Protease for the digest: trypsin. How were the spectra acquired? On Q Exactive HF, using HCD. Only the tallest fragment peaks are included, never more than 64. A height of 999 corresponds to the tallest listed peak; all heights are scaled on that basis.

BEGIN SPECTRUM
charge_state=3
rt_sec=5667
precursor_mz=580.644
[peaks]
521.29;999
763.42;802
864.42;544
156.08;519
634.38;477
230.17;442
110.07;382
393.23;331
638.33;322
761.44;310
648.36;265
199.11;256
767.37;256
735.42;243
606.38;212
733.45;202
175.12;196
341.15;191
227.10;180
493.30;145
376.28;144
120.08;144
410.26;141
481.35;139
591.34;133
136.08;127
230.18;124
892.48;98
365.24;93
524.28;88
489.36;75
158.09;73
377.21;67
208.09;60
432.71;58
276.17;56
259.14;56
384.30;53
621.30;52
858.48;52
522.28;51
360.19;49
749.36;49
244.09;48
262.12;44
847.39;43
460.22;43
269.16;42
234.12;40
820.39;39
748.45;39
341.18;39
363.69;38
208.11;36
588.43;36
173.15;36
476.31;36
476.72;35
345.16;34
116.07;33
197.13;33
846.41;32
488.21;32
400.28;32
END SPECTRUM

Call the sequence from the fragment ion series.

The precursor, m/z 580.644 with charge state 3+, has neutral mass 1738.910 Da.

The y series goes from the C-terminus, and its starting value is water plus a proton (19.018):
y1 175.12: +156.10 = R
y2 276.17: +101.05 = T
y3 377.21: +101.04 = T
y4 524.28: +147.07 = F
y5 638.33: +114.05 = N
y6 767.37: +129.04 = E
y7 864.42: +97.05 = P
From the last y ion to the intact peptide (MH+): 875.50 = residues not identified by this step

b-ion ladder, read starting at the N-terminus, from a single proton (1.007):
b1 393.23: +392.22 = Y with the terminal +229.16
b2 521.29: +128.06 = Q
b3 634.38: +113.09 = L/I
b4 763.42: +129.04 = E

Between the cleavages of b 763.42 and y 864.42, by the precursor mass: 113.08 = L/I

The peptide matched here is (tmt)-YQLEIPENFTTR; its mass is calculated as 1738.909 Da. The masses do not tell L from I, so that choice is not read from the ladders.

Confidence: very high, 99%
What each peak is:
175.12 y1
276.17 y2
377.21 y3
524.28 y4
638.33 y5
767.37 y6
864.42 y7
432.71 y7^2+
393.23 b1
521.29 b2
634.38 b3
763.42 b4
158.09 y1-NH3
259.14 y2-NH3
360.19 y3-NH3
621.30 y5-NH3
749.36 y6-H2O
846.41 y7-H2O
847.39 y7-NH3
365.24 a1
493.30 a2
606.38 a3
735.42 a4
199.11 int. PE-CO
227.10 int. PE
234.12 int. NF-CO
244.09 int. EN
262.12 int. NF
341.15 int. PEN
488.21 int. PENF
120.08 F immonium
136.08 Y immonium
230.17 tag ion